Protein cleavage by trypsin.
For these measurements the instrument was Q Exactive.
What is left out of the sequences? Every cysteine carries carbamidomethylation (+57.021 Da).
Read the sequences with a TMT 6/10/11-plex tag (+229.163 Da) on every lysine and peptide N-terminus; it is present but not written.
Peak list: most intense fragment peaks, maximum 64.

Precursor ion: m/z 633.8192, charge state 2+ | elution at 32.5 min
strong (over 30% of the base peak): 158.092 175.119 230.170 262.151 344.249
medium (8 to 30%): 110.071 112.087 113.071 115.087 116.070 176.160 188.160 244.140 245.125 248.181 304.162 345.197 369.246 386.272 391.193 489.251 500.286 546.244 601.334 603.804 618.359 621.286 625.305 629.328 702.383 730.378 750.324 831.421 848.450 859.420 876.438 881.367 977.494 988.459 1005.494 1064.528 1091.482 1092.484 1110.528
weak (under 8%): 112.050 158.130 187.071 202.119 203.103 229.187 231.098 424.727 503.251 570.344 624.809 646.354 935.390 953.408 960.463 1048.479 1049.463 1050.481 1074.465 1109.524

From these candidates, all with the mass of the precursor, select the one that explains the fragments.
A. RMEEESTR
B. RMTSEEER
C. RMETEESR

Answer C: RMETEESR. Matched b and y ion counts: 6 for A, 6 for B and 11 for C.

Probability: 99%
Interpreted peaks: y2 = 262.151; y1 = 175.119; intact tag = 230.170; y1-NH3 = 158.092; precursor-NH3++ = 625.305; a6 = 977.494; y7 = 881.367; Imm-R-NH3 = 112.087; y3 = 391.193; y5 = 621.286; b3-NH3 = 629.328; b5-NH3 = 859.420; y2-NH3 = 245.125; a5 = 848.450; b1 = 386.272; b4-NH3 = 730.378; b6-NH3 = 988.459; b6 = 1005.494; y2-H2O = 244.140; y6 = 750.324; a3 = 618.359; b2-NH3 = 500.286; b5 = 876.438; ET-CO internal = 203.103; b6++ = 503.251; ET internal = 231.098; b3 = 646.354; precursor-H2O++ = 624.809